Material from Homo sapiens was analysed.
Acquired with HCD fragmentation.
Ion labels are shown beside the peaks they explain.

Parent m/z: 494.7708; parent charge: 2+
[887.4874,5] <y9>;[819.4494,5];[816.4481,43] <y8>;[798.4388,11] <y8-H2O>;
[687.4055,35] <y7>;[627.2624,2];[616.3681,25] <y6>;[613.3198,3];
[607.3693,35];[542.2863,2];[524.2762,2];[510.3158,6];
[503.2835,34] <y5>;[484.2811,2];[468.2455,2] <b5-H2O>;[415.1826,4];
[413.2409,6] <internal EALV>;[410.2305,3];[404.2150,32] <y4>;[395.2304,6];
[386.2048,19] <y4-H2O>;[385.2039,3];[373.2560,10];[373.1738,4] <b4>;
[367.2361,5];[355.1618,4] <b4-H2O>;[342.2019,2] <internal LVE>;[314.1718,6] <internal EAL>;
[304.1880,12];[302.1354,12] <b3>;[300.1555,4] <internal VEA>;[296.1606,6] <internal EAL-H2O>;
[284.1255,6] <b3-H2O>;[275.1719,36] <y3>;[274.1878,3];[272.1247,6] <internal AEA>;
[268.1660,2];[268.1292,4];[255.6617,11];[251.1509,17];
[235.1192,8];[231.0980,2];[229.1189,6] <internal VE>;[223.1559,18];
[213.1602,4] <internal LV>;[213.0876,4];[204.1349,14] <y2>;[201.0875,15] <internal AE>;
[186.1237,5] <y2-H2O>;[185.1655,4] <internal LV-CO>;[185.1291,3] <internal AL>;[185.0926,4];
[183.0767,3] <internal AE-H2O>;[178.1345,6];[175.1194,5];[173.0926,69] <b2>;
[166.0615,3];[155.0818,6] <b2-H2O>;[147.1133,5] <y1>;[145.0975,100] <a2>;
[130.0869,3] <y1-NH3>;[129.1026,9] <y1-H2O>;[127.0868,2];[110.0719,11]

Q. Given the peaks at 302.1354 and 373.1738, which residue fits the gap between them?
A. The separation is 71.0384, consistent with alanine (A) at residue mass 71.0371.

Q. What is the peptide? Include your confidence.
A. TAEALVEAGK [0.99]

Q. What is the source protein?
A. ADP-ribosylhydrolase ARH1 (ADPRH, P54922), residues 63 to 72.

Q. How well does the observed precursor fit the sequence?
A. Theoretical m/z = 494.7691, thus error = +3.4 ppm.